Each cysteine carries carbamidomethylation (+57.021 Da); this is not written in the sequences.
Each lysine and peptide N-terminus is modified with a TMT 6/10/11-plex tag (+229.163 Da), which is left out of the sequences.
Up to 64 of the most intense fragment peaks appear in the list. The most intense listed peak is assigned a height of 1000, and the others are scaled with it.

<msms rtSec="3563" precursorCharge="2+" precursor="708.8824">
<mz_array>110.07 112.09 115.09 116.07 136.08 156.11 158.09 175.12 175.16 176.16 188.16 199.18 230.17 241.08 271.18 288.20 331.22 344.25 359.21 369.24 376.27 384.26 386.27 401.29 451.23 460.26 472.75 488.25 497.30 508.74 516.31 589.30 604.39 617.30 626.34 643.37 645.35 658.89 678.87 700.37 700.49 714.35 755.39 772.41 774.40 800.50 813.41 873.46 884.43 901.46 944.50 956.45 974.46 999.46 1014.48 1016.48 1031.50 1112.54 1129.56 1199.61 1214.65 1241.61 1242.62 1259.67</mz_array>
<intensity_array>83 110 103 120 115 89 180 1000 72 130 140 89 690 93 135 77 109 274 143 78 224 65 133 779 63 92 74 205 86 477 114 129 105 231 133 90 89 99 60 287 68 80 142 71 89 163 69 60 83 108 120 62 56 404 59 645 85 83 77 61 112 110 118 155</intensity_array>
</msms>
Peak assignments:
| m/z | ion |
|---|---|
| 175.12 | y1 +R |
| 288.20 | y2 +L |
| 401.29 | y3 +L |
| 516.31 | y4 +D |
| 645.35 | y5 +E |
| 774.40 | y6 +E |
| 1031.50 | y8 +QE |
| 386.27 | b1 +R |
| 643.37 | b3 +QE |
| 772.41 | b4 +E |
| 901.46 | b5 +E |
| 451.23 | b5^2+ |
| 1016.48 | b6 +D |
| 508.74 | b6^2+ |
| 1129.56 | b7 +L |
| 158.09 | y1-17 |
| 271.18 | y2-17 |
| 384.26 | y3-17 |
| 1014.48 | y8-17 |
| 497.30 | b2-17 |
| 626.34 | b3-17 |
| 755.39 | b4-17 |
| 884.43 | b5-17 |
| 999.46 | b6-17 |
| 1112.54 | b7-17 |
| 873.46 | a5 |
| 700.37 | p-17^2+ |
| 112.09 | Imm-R-17 |
| 230.17 | cleaved tag |
Best hit: RQEEEDLLR
Est. probability: 0.90
Modifications: only the fixed ones | Formula: C56[13C]4H102N17[15N]O21 | Monoisotopic mass: 1415.7571 Da | Matched intensity: 61% | Backbone bonds with an ion: 7 of 8 | Source protein: Isoform 4 of Inhibitor of nuclear factor kappa-B kinase-interacting protein (IKBIP, Q70UQ0-4) | Precursor neutral mass: 1415.750 Da

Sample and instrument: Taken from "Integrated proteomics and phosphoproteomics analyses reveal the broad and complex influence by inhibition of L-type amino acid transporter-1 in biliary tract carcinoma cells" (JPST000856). The sample material stems from Homo sapiens. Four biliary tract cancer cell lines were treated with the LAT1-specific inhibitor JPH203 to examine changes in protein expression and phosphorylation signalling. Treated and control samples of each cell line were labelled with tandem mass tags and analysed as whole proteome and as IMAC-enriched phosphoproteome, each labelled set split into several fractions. Experimental condition: strain: KKU-100; material: biliary tract cancer cells; extract: whole proteome. The proteins had been digested by trypsin. Source instrument: Q Exactive.